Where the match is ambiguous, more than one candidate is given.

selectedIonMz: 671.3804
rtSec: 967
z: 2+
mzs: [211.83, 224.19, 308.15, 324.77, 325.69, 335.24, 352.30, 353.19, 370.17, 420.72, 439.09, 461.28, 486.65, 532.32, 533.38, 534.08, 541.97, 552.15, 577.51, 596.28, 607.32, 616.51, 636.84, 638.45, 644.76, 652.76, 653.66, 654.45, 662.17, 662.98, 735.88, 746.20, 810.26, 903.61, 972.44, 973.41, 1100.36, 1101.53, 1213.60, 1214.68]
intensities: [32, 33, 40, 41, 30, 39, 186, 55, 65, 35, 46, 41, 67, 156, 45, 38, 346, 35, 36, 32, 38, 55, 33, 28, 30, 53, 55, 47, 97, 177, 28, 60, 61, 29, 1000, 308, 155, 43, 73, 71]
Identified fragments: y4 (461.28), y5 (532.32), y7 (746.20), y9 (972.44), y9++ (486.65), y10 (1100.36), y11 (1213.60), y11++ (607.32), b3 (370.17), b5 (596.28), b7 (810.26), y10-H2O++ (541.97), b2-H2O (224.19), b3-H2O (352.30), a4 (439.09), precursor-H2O++ (662.17), y5 isotope (533.38), y9 isotope (973.41), y10 isotope (1101.53)
Hits:
1) KIQPETIAQASR - very strong
Mods: none; Chemical formula: C57H100N18O19; Precursor error: +3.7 ppm; Intensity explained: 74%; Bonds covered: 6 of 11; Protein: tRNA uridine 5-carboxymethylaminomethyl modification enzyme MnmG (mnmG, A0A2T5IIG2); Protein's organism: Trichococcus patagoniensis; Residues whose order the peaks leave open: P4-E5, T6-I7, Q9-R12

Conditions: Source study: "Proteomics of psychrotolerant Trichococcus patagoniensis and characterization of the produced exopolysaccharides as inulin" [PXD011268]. Sample: Trichococcus patagoniensis. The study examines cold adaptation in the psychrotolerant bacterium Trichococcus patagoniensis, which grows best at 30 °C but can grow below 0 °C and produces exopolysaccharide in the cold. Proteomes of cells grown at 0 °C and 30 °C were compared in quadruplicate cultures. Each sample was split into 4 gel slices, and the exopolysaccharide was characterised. The enzyme used for digestion was trypsin. Fragmentation by CID; spectra measured on LTQ Orbitrap. MS2 resolution: low (0.5 m/z tolerance).